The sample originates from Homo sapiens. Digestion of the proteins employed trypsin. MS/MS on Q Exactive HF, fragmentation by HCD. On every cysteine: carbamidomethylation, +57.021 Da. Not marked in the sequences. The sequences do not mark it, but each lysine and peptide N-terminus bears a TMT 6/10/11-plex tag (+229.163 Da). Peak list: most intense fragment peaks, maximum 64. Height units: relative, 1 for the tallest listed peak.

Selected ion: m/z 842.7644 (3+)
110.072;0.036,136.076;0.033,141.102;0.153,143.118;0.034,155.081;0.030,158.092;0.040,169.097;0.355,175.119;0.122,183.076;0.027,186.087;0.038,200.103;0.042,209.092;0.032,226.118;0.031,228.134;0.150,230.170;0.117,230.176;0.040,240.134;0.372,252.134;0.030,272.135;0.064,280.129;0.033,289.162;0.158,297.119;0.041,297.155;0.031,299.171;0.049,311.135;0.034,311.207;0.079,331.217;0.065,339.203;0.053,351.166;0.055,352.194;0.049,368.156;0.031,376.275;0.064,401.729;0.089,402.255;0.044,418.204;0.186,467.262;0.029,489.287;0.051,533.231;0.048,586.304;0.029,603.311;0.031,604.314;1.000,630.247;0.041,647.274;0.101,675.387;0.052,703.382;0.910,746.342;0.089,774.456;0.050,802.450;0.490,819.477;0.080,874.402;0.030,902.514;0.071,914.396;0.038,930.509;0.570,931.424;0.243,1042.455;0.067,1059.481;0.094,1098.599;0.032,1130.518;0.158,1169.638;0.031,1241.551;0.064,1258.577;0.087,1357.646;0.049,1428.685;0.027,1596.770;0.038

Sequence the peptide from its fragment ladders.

The neutral mass is 2525.271 Da for the 3+ precursor at m/z 842.7644.

y series (read from the C-terminus; start 19.018, water plus a proton):
y1 175.119: +156.101 = R
y2 289.162: +114.043 = N
y3 418.204: +129.042 = E
y4 533.231: +115.027 = D
y5 647.274: +114.043 = N
y6 746.342: +99.068 = V
y7 874.402: +128.060 = Q
y8 931.424: +57.022 = G
y9 1059.481: +128.057 = Q
y10 1130.518: +71.037 = A
y11 1258.577: +128.059 = Q
y12 1357.646: +99.069 = V
y13 1428.685: +71.039 = A
y15 1596.770: +168.085 = possibly A + P (order not shown)
Delta (MH+ - last y): 929.51 = a gap that this step does not resolve

b ions: N-terminus first, starting mass one proton (1.007):
b1 331.217: +330.210 = T with the terminal +229.16
b2 402.255: +71.038 = A
b3 489.287: +87.032 = S
b4 604.314: +115.027 = D
b5 703.382: +99.068 = V
b6 802.450: +99.068 = V
b7 930.509: +128.059 = Q
b9 1098.599: +168.090 = possibly A + P (order not shown)
b10 1169.638: +71.039 = A

From these steps alone: TASDVVQ(168.090 Da)AVQAQGQVNDENR.

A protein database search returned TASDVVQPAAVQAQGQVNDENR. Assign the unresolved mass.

PA accounts for the 168.090 gap (calc. 168.090).
The peptide's calculated mass is 2525.267 Da.

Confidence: 99%
Marked peaks:
b4 604.314
b5 703.382
b7 930.509
b6 802.450
int PAA 240.134
int PA 169.097
y8 931.424
y3 418.204
y2 289.162
y10 1130.518
int PA-28 141.102
int VQ 228.134
y1 175.119
intact tag 230.170
y5 647.274
y9 1059.481
y6 746.342
y11 1258.577
a7 902.514
y9-17 1042.455
b1 331.217
y2-17 272.135
y11-17 1241.551
int PAAV 339.203
a5 675.387
b3 489.287
a6 774.456
y12 1357.646
int AVQ 299.171
y4 533.231
b2 402.255
int QA 200.103
y5-17 630.247
y1-17 158.092
y15 1596.770
int QG 186.087
y8-17 914.396
b9 1098.599
b10 1169.638
int QPA 297.155
int QP 226.118
y7 874.402
int PAAVQ 467.262
b4-18 586.304
y13 1428.685